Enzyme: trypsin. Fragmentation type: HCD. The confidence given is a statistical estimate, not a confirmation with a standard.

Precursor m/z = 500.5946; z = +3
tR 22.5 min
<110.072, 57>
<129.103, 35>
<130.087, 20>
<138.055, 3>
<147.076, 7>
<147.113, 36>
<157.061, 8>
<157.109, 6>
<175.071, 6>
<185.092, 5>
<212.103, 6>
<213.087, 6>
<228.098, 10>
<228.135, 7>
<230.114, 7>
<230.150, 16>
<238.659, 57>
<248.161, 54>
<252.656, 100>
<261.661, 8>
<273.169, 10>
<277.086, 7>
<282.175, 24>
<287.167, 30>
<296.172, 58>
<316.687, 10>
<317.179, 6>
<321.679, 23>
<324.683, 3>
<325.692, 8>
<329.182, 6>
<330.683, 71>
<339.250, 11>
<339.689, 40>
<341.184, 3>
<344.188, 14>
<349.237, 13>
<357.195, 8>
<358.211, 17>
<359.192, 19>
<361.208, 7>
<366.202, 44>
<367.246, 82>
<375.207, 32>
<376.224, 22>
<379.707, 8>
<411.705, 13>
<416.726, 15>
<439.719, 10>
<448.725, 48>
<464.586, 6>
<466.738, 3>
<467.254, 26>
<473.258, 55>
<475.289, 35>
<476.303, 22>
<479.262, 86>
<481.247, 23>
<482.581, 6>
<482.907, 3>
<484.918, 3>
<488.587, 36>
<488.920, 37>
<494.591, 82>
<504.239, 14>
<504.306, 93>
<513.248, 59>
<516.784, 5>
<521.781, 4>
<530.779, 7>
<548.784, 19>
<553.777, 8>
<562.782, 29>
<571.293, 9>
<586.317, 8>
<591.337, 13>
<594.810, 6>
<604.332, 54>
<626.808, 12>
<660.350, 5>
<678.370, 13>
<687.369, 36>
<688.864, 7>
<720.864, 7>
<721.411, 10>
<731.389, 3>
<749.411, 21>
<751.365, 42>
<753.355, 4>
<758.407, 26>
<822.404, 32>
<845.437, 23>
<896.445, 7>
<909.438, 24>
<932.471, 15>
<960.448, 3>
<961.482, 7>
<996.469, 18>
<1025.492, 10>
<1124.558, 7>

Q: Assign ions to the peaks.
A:
- 147.11: y1 +K
- 248.16: y2 +T
- 376.22: y3 +Q
- 475.29: y4 +V
- 604.33: y5 +E
- 751.37: y6 +M[Oxidation]
- 822.40: y7 +A
- 411.71: y7^2
- 909.44: y8 +S
- 996.47: y9 +S
- 367.25: b3 +RPL
- 504.31: b4 +H
- 252.66: b4^2
- 591.34: b5 +S
- 296.17: b5^2
- 678.37: b6 +S
- 339.69: b6^2
- 749.41: b7 +A
- 375.21: b7^2
- 896.45: b8 +M[Oxidation]
- 448.73: b8^2
- 1025.49: b9 +E
- 513.25: b9^2
- 1124.56: b10 +V
- 562.78: b10^2
- 626.81: b11^2 +Q
- 129.10: y1-H2O
- 130.09: y1-NH3
- 230.15: y2-H2O
- 358.21: y3-H2O
- 359.19: y3-NH3
- 586.32: y5-H2O
- 687.37: y6-CH4SO
- 758.41: y7-CH4SO
- 379.71: y7-CH4SO^2
- 845.44: y8-CH4SO
- 932.47: y9-CH4SO
- 349.24: b3-H2O
- 287.17: b5-H2O^2
- 330.68: b6-H2O^2
- 366.20: b7-H2O^2
- 439.72: b8-H2O^2
- 961.48: b9-CH4SO
- 504.24: b9-H2O^2
- 553.78: b10-H2O^2
- 339.25: a3
- 721.41: a7
- 479.26: prec-CH4SO^3
- 494.59: prec-H2O^3
- 147.08: internal SS-CO
- 157.06: internal SS-H2O
- 175.07: internal SS
- 212.10: internal QT-H2O
- 228.14: internal VQ
- 230.11: internal QT
- 277.09: internal M[Oxidation]E
- 329.18: internal VQT
- 110.07: imm H

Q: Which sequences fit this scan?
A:
- RPLHSSAM[Oxidation]EVQTK, 99%

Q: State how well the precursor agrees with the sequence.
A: The error is +3.8 ppm relative to the theoretical m/z of 500.5927.

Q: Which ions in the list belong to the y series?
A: y1, y2, y3, y4, y5, y6, y7, y8 and y9.